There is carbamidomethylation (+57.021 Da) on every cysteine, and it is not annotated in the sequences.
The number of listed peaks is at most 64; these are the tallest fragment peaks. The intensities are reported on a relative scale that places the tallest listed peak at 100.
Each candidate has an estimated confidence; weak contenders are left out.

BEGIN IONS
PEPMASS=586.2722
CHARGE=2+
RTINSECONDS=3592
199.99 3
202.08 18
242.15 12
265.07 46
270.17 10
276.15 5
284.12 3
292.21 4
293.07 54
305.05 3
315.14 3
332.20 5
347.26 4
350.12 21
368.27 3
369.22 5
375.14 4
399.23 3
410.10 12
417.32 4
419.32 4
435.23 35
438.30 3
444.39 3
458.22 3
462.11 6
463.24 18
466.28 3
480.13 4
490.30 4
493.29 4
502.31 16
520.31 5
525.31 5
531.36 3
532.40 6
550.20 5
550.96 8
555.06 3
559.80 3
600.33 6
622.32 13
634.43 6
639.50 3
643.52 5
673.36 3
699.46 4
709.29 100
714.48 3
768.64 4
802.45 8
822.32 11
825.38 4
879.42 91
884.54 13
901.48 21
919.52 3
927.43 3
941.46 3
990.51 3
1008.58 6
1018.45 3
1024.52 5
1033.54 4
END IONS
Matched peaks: 265.07 is a2; 293.07 is b2; 332.20 is b3-H2O; 347.26 is y3; 350.12 is b3; 435.23 is a4; 463.24 is b4; 550.20 is b5; 622.32 is y5; 709.29 is y6; 822.32 is y7; 825.38 is b7; 879.42 is y8; 990.51 is y9-H2O
Proposed peptide: YEGISCDTVK (confidence 99%)
Modified residues: only the fixed ones; Molecular formula: C49H78N12O19S; Intensity explained: 60%; Bonds covered: 5 of 9; Neutral mass: 1170.530 Da; Order not shown by the fragments: Y1-E2, C6-D7, T8-K10

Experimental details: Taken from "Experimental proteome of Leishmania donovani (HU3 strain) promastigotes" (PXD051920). The sample material stems from Leishmania donovani. Conditions of this sample: strain: HU3; material: promastigote cells; time: mid-logarithmic growth phase; medium: RPMI with 10% fetal bovine serum and hemin. enzyme=trypsin. Instrument = LTQ Orbitrap Velos. Fragment m/z values are accurate only to about 0.5.